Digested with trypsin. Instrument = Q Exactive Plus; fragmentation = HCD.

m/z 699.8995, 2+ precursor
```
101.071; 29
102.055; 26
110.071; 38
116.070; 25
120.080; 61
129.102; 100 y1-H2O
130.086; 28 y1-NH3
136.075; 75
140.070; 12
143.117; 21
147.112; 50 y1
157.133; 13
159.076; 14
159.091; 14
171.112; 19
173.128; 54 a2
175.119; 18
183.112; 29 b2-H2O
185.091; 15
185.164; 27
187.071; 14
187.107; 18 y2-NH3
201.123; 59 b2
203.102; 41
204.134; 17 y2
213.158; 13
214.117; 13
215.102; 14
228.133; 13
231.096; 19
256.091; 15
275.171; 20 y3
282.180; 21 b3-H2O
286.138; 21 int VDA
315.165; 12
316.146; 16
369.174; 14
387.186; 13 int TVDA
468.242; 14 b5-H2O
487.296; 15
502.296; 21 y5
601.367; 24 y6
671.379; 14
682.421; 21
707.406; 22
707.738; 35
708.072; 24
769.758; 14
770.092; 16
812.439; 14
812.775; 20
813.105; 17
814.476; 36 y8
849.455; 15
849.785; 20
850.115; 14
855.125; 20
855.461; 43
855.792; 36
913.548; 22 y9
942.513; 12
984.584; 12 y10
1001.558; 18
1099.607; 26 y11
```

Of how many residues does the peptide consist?
Residue count: 14.

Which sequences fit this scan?
1) VTVDAVNVVNIAGK (very high, 99%)

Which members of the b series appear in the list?
b2.